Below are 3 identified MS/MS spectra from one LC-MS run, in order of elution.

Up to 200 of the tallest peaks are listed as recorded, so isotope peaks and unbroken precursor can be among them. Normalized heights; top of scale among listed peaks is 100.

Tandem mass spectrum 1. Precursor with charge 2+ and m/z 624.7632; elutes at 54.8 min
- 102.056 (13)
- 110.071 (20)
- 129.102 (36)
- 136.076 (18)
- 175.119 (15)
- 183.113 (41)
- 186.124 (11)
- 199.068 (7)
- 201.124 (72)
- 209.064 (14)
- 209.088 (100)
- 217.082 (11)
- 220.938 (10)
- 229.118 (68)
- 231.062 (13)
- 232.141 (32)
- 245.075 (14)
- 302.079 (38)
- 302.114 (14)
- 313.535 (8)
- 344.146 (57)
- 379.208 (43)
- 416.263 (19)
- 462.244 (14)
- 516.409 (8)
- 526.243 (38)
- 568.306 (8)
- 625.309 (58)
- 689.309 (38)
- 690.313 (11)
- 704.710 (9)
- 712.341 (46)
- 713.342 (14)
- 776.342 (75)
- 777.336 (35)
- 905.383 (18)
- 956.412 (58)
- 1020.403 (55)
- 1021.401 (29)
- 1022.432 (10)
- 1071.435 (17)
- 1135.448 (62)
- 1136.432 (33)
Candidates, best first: {"LDDESYM[Oxidation]FGR": "99%"}
Modified residues: oxidation on M7
Intensity explained: 68%
Fragment assignments: y1 at 175.119, y2 at 232.141, y3 at 379.208, y4 at 526.243, y5 at 689.309, y6 at 776.342, y7 at 905.383, y8 at 1020.403, y9 at 1135.448, b2 at 229.118, b3 at 344.146, y4-64 at 462.244, y5-64 at 625.309, y6-64 at 712.341, y8-64 at 956.412, y9-64 at 1071.435, a2 at 201.124, internal-ES at 217.082, internal-DD at 231.062, internal-DE at 245.075, imm. E at 102.056, imm. Y at 136.076, y5 iso1 at 690.313, y6-64 iso1 at 713.342, y8 iso1 at 1021.401

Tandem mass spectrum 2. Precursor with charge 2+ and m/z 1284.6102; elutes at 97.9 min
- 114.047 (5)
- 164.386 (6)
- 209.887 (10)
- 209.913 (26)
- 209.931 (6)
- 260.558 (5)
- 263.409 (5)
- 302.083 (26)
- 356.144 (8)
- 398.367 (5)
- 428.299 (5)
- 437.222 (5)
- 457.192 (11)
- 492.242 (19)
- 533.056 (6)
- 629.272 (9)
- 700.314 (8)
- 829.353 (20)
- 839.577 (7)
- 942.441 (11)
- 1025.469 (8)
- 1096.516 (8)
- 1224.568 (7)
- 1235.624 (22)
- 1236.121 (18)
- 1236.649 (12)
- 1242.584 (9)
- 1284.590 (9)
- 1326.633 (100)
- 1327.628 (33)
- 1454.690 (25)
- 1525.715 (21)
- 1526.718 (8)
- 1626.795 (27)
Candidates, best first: {"TPEETAAELTAQPNFSEFITSER": "90%"}
Modified residues: none
Intensity explained: 60%
Fragment assignments: y4 at 492.242, y11 at 1326.633, y12 at 1454.690, y13 at 1525.715, b4 at 457.192, b6 at 629.272, b7 at 700.314, b8 at 829.353, b9 at 942.441, b12 at 1242.584, b10-18 at 1025.469, b11-18 at 1096.516, b12-18 at 1224.568, internal-PEE at 356.144, y11 iso1 at 1327.628, y13 iso1 at 1526.718

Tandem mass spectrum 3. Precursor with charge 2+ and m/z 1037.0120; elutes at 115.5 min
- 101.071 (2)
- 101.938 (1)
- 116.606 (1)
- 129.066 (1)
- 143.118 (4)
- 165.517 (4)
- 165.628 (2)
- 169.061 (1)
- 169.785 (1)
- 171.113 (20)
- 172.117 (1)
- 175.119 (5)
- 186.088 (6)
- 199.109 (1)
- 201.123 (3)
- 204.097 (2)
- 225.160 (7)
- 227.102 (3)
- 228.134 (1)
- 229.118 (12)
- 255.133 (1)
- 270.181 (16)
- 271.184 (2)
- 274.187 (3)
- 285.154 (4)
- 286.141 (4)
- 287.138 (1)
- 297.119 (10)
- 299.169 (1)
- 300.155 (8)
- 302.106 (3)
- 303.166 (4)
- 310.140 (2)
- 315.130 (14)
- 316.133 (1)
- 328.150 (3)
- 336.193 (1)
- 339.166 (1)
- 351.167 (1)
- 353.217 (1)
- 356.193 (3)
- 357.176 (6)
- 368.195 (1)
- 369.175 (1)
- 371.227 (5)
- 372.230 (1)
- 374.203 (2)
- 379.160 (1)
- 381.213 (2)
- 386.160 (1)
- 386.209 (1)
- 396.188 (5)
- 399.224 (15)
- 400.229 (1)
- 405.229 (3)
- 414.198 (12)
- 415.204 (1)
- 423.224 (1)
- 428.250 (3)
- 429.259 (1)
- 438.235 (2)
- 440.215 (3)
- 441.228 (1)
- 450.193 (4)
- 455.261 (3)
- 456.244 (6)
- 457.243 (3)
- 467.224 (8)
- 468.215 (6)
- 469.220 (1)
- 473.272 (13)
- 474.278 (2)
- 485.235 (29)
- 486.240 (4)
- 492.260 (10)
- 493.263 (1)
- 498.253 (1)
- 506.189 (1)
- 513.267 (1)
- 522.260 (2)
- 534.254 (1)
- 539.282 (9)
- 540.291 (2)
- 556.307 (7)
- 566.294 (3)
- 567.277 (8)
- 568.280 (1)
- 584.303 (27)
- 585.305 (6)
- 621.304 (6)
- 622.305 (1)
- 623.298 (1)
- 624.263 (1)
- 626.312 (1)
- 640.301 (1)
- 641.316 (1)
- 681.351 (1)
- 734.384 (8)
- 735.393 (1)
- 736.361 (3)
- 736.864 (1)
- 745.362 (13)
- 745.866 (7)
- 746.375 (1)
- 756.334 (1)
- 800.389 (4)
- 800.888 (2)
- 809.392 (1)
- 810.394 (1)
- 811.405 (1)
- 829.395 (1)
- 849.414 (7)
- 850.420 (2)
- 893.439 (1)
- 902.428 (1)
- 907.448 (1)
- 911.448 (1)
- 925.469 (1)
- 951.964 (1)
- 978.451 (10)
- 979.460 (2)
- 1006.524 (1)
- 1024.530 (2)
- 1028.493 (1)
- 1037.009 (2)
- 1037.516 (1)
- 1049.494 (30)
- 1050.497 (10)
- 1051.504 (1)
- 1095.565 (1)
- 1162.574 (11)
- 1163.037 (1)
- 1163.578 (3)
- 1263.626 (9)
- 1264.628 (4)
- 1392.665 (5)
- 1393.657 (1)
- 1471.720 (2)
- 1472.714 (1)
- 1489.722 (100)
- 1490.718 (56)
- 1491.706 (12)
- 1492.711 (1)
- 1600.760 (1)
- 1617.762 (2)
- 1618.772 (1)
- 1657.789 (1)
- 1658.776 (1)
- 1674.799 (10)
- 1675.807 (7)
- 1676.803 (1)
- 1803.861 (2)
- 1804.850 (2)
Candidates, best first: {"VAVEGQPETIAEDIESMVR": "99%"}
Modified residues: none
Intensity explained: 77%
Fragment assignments: y1 at 175.119, y2 at 274.187, y3 at 405.229, y4 at 492.260, y5 at 621.304, y6 at 734.384, y7 at 849.414, y8 at 978.451, y9 at 1049.494, y10 at 1162.574, y11 at 1263.626, y12 at 1392.665, y13 at 1489.722, y13^2+ at 745.362, y14^2+ at 809.392, y15 at 1674.799, y16^2+ at 902.428, y17^2+ at 951.964, b2 at 171.113, b3 at 270.181, b4 at 399.224, b5 at 456.244, b6 at 584.303, b7 at 681.351, b8 at 810.394, b9 at 911.448, b10 at 1024.530, b11 at 1095.565, y13-18 at 1471.720, y13-18^2+ at 736.361, y14-17 at 1600.760, y14-18^2+ at 800.389, y15-17^2+ at 829.395, b4-18 at 381.213, b5-18 at 438.235, b6-18 at 566.294, b6-17 at 567.277, b9-18 at 893.439, b10-18 at 1006.524, a2 at 143.118, a4 at 371.227, a5 at 428.250, a6 at 556.307, precursor-17^2+ at 1028.493, precursor^2+ at 1037.009, internal-GQ at 186.088, internal-PE-28 at 199.109, internal-VE-28 at 201.123, internal-PE at 227.102, internal-VE at 229.118, internal-VEG at 286.141, internal-EGQ-18 at 297.119, internal-AVE at 300.155, internal-PET-18 at 310.140, internal-EGQ at 315.130, internal-PET at 328.150, internal-AVEG at 357.176, internal-VEGQ at 414.198, internal-PETIAE at 641.316, imm. Q at 101.071, b2 iso1 at 172.117, b3 iso1 at 271.184, internal-EGQ iso1 at 316.133, a4 iso1 at 372.230, b4 iso1 at 400.229, internal-VEGQ iso1 at 415.204, b5 iso1 at 457.243, y4 iso1 at 493.263, b6-17 iso1 at 568.280, b6 iso1 at 585.305, y5 iso1 at 622.305, y6 iso1 at 735.393, y13-18^2+ iso1 at 736.864, y13^2+ iso1 at 745.866, y14-18^2+ iso1 at 800.888, y7 iso1 at 850.420, y8 iso1 at 979.460, precursor^2+ iso1 at 1037.516, y9 iso1 at 1050.497, y9 iso2 at 1051.504, y10 iso1 at 1163.578, y11 iso1 at 1264.628, y12 iso1 at 1393.657, y13-18 iso1 at 1472.714, y13 iso1 at 1490.718, y15 iso1 at 1675.807, y15 iso2 at 1676.803

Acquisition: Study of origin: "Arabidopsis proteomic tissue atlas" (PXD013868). This one is from Arabidopsis thaliana. Sample details: strain: Columbia-0; genotype: wild type. The proteins were cleaved with trypsin. Spectra from Q Exactive HF, fragmentation method HCD.